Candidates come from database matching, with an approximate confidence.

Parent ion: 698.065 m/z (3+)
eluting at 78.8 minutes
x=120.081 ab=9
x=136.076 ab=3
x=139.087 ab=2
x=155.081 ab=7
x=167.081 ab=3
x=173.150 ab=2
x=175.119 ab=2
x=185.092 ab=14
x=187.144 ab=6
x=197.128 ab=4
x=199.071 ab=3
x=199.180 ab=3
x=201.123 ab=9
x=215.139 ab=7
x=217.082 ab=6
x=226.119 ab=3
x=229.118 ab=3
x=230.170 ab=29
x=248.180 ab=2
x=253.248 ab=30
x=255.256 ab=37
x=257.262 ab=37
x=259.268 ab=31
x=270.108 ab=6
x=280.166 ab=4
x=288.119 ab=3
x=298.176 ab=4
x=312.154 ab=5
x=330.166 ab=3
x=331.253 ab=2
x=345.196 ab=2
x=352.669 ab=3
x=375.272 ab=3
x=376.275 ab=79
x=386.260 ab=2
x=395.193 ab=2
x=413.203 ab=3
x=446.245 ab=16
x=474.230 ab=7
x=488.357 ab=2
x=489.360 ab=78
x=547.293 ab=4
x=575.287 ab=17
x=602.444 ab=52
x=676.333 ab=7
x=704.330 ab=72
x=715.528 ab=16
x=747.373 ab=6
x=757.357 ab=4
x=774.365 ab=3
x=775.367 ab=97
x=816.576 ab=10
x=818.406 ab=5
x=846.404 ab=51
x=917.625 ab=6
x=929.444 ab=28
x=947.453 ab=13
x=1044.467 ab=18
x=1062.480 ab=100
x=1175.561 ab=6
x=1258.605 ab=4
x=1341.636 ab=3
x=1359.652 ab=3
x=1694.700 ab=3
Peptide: [TMT6plex]-TDEEAATDLTTLLIK[TMT6plex], probability 0.99
PTMs: a TMT 6/10/11-plex tag on the N-terminus and a TMT 6/10/11-plex tag on K15
Formula: C86[13C]8H160N18[15N]2O32
Theoretical neutral mass: 2091.1717 Da
Cleavages seen: 13 of 14
Source protein: Carboxypeptidase (KIW84_074534, A0A9D4ZY98)
Observed mass: 2091.173 Da
Residues whose order the peaks leave open: T1-D2
What each peak is:
x=120.081 ab=9 id=?
x=136.076 ab=3 id=?
x=139.087 ab=2 id=?
x=155.081 ab=7 id=?
x=167.081 ab=3 id=?
x=173.150 ab=2 id=?
x=175.119 ab=2 id=?
x=185.092 ab=14 id=?
x=187.144 ab=6 id=int. LT-28
x=197.128 ab=4 id=int. LT-18
x=199.071 ab=3 id=int. TD-18
x=199.180 ab=3 id=?
x=201.123 ab=9 id=int. DL-28
x=215.139 ab=7 id=int. LT
x=217.082 ab=6 id=int. TD
x=226.119 ab=3 id=?
x=229.118 ab=3 id=int. DL
x=230.170 ab=29 id=cleaved tag
x=248.180 ab=2 id=?
x=253.248 ab=30 id=?
x=255.256 ab=37 id=?
x=257.262 ab=37 id=?
x=259.268 ab=31 id=?
x=270.108 ab=6 id=int. ATD-18
x=280.166 ab=4 id=?
x=288.119 ab=3 id=int. ATD
x=298.176 ab=4 id=?
x=312.154 ab=5 id=int. TDL-18
x=330.166 ab=3 id=int. TDL
x=331.253 ab=2 id=?
x=345.196 ab=2 id=?
x=352.669 ab=3 id=?
x=375.272 ab=3 id=?
x=376.275 ab=79 id=y1
x=386.260 ab=2 id=?
x=395.193 ab=2 id=?
x=413.203 ab=3 id=?
x=446.245 ab=16 id=b2
x=474.230 ab=7 id=?
x=488.357 ab=2 id=?
x=489.360 ab=78 id=y2
x=547.293 ab=4 id=a3
x=575.287 ab=17 id=b3
x=602.444 ab=52 id=y3
x=676.333 ab=7 id=a4
x=704.330 ab=72 id=b4
x=715.528 ab=16 id=y4
x=747.373 ab=6 id=a5
x=757.357 ab=4 id=b5-18
x=774.365 ab=3 id=?
x=775.367 ab=97 id=b5
x=816.576 ab=10 id=y5
x=818.406 ab=5 id=a6
x=846.404 ab=51 id=b6
x=917.625 ab=6 id=y6
x=929.444 ab=28 id=b7-18
x=947.453 ab=13 id=b7
x=1044.467 ab=18 id=b8-18
x=1062.480 ab=100 id=b8
x=1175.561 ab=6 id=b9
x=1258.605 ab=4 id=b10-18
x=1341.636 ab=3 id=?
x=1359.652 ab=3 id=b11-18
x=1694.700 ab=3 id=?

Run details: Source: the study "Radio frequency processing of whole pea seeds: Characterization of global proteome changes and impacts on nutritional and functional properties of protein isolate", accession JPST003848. The sample originates from Lathyrus oleraceus subsp. oleraceus. Recorded for this sample: material: seed protein isolate. Proteins were digested with trypsin. Analysis was carried out on Q Exactive.